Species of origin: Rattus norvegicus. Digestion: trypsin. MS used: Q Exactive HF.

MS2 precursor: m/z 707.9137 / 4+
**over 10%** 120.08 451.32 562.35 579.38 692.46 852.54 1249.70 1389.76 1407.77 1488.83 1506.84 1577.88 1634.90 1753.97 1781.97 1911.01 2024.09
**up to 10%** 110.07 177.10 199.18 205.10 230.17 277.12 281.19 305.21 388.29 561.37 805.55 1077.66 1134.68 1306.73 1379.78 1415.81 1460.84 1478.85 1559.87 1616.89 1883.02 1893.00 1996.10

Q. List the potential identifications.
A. (tmtpro)-K(tmtpro)DPQGN(deam)GTVAGFELLLQK(tmtpro)
Probability correct: 99%

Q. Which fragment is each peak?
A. immonium F 120.08 | int GF-CO 177.10 | int GF 205.10 | int FE 277.12 | whole tag 305.21 | y(1) 451.32 | y(2)-H2O 561.37 | y(2)-NH3 562.35 | y(2) 579.38 | y(3) 692.46 | y(4) 805.55 | b(2) 852.54 | b(4) 1077.66 | b(5) 1134.68 | b(6) 1249.70 | b(7) 1306.73 | a(8) 1379.78 | b(8)-H2O 1389.76 | b(8) 1407.77 | a(9) 1478.85 | b(9)-H2O 1488.83 | b(9) 1506.84 | b(10)-H2O 1559.87 | b(10) 1577.88 | b(11)-H2O 1616.89 | b(11) 1634.90 | a(12) 1753.97 | b(12) 1781.97 | a(13) 1883.02 | b(13)-H2O 1893.00 | b(13) 1911.01 | a(14) 1996.10 | b(14) 2024.09

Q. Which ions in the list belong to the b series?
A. b2, b4, b5, b6, b7, b8, b9, b10, b11, b12, b13 and b14.

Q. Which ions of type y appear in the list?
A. y1, y2, y3 and y4.

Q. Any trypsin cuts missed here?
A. missed=1; after K1.

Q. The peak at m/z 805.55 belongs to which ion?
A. You are looking at y(4) at m/z 805.55, which corresponds to the last 4 residues (LLQK), charge 1+.